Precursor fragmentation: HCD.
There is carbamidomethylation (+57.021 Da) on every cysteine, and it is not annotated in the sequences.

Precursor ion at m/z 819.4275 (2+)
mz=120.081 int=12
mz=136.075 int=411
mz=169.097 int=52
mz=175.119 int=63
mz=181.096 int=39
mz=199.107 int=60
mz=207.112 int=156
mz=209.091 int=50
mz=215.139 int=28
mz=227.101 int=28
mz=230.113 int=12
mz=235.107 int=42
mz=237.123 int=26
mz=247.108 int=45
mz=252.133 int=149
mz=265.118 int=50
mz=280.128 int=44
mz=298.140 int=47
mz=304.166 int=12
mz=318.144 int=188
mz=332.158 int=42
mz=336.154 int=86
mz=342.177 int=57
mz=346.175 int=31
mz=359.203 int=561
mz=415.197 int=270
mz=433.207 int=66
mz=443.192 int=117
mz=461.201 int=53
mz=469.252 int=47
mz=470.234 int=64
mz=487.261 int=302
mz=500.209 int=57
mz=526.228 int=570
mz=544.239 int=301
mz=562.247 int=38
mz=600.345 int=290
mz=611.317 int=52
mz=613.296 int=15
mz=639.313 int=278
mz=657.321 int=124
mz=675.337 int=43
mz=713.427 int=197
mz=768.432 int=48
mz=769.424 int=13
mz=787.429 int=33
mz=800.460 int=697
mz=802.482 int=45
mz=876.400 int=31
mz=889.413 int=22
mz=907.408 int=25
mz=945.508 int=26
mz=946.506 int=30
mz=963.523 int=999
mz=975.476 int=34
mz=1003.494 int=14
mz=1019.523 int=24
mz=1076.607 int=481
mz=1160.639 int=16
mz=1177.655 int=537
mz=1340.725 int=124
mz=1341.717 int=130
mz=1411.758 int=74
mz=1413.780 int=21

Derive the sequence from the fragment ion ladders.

The precursor has m/z 819.4275 and charge 2+, which gives a neutral mass of 1636.840 Da.

Series: y; read from: C-terminus; start: water plus a proton (19.018):
y1 175.119: +156.101 = R
y3 359.203: +184.084 = a gap, perhaps P + S
y4 487.261: +128.058 = Q
y5 600.345: +113.084 = L/I
y6 713.427: +113.082 = L/I
y7 800.460: +87.033 = S
y8 963.523: +163.063 = Y
y9 1076.607: +113.084 = L/I
y10 1177.655: +101.048 = T
y11 1340.725: +163.070 = Y
y12 1411.758: +71.033 = A
Delta (MH+ - last y): 226.09 = a gap, perhaps E + P

We read the b series from the N-terminus, starting from a proton (1.007):
b2 227.101: +226.094 = a gap, perhaps E + P
b3 298.140: +71.039 = A
b4 461.201: +163.061 = Y
b5 562.247: +101.046 = T
b6 675.337: +113.090 = L/I

The steps fix [226.094]AYTLYSLLQ[184.084]R, where a mass stands for residues that they leave open. Any L could be I.

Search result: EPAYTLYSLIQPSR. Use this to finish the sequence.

The gap of 226.094 is EP, calculated 226.095.
The gap of 184.084 is PS, calculated 184.085.
Calculated mass 1636.846 Da; observed 1636.840 Da.

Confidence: 0.99
Identified fragments: 963.523 (y8), 800.460 (y7), 359.203 (y3), 1177.655 (y10), 1076.607 (y9), 136.075 (immonium Y), 487.261 (y4), 544.239 (b5-H2O), 600.345 (y5), 713.427 (y6), 318.144 (internal-AYT-H2O), 207.112 (internal-AY-CO), 1341.717 (y11 isotope), 1340.725 (y11), 657.321 (b6-H2O), 443.192 (b4-H2O), 336.154 (internal-AYT), 1411.758 (y12), 433.207 (a4), 470.234 (y4-NH3), 175.119 (y1), 199.107 (a2), 342.177 (y3-NH3), 461.201 (b4), 169.097 (internal-PA), 265.118 (internal-YT), 209.091 (b2-H2O), 469.252 (y4-H2O), 298.140 (b3), 247.108 (internal-YT-H2O), 280.128 (b3-H2O), 675.337 (b6), 235.107 (internal-AY), 332.158 (internal-PAY), 562.247 (b5), 946.506 (y8-H2O isotope), 215.139 (internal-TL), 227.101 (b2), 237.123 (internal-YT-CO), 945.508 (y8-H2O)